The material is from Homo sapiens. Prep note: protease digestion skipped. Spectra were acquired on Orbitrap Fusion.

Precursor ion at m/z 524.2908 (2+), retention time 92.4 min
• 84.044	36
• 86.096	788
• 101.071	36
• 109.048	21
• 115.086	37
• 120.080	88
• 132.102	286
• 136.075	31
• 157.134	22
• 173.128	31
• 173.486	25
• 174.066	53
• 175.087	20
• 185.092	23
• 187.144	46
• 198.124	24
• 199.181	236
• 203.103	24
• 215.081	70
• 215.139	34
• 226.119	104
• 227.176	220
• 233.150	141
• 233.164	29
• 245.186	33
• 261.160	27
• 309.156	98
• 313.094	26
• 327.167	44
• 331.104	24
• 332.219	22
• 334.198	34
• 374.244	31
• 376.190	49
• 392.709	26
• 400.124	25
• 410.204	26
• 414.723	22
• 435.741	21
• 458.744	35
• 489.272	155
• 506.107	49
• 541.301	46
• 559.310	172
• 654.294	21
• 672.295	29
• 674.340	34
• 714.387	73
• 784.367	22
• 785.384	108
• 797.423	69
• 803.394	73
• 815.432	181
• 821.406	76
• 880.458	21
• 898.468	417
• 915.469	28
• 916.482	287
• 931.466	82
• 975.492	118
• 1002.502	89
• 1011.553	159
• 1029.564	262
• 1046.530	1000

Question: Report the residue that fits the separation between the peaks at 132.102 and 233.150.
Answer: The separation is 101.048, consistent with threonine (T) at residue mass 101.048.

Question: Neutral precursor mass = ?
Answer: 1046.567 Da; that is (m/z − 1.00728) times 2.

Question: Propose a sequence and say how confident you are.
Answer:
* ILFDPQTTI, 0.99

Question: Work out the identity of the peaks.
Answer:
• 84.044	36 [Imm-Q-NH3]
• 86.096	788 [Imm-L/I]
• 101.071	36 [Imm-Q]
• 109.048	21 [unknown]
• 115.086	37 [unknown]
• 120.080	88 [Imm-F]
• 132.102	286 [y1]
• 136.075	31 [unknown]
• 157.134	22 [unknown]
• 173.128	31 [unknown]
• 173.486	25 [unknown]
• 174.066	53 [unknown]
• 175.087	20 [unknown]
• 185.092	23 [int TT-H2O]
• 187.144	46 [unknown]
• 198.124	24 [int PQ-CO]
• 199.181	236 [a2]
• 203.103	24 [int TT]
• 215.081	70 [unknown]
• 215.139	34 [y2-H2O]
• 226.119	104 [int PQ]
• 227.176	220 [b2]
• 233.150	141 [y2]
• 233.164	29 [int LF-CO]
• 245.186	33 [unknown]
• 261.160	27 [int LF]
• 309.156	98 [int PQT-H2O]
• 313.094	26 [unknown]
• 327.167	44 [int PQT]
• 331.104	24 [unknown]
• 332.219	22 [unknown]
• 334.198	34 [y3]
• 374.244	31 [b3]
• 376.190	49 [int LFD]
• 392.709	26 [unknown]
• 400.124	25 [unknown]
• 410.204	26 [unknown]
• 414.723	22 [unknown]
• 435.741	21 [unknown]
• 458.744	35 [unknown]
• 489.272	155 [b4]
• 506.107	49 [unknown]
• 541.301	46 [y5-H2O]
• 559.310	172 [y5]
• 654.294	21 [unknown]
• 672.295	29 [unknown]
• 674.340	34 [y6]
• 714.387	73 [b6]
• 784.367	22 [unknown]
• 785.384	108 [unknown]
• 797.423	69 [b7-H2O]
• 803.394	73 [y7-H2O]
• 815.432	181 [b7]
• 821.406	76 [y7]
• 880.458	21 [unknown]
• 898.468	417 [b8-H2O]
• 915.469	28 [unknown]
• 916.482	287 [b8]
• 931.466	82 [unknown]
• 975.492	118 [unknown]
• 1002.502	89 [unknown]
• 1011.553	159 [unknown]
• 1029.564	262 [unknown]
• 1046.530	1000 [unknown]

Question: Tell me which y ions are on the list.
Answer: y1, y2, y3, y5, y6 and y7.

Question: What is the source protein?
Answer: CAP-Gly domain-containing linker protein 3 (CLIP3, Q96DZ5), residues 70 to 78.

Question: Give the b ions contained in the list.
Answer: b2, b3, b4, b6, b7 and b8.

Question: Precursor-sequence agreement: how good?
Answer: Calculation gives m/z 524.2897, hence an error of +2.1 ppm.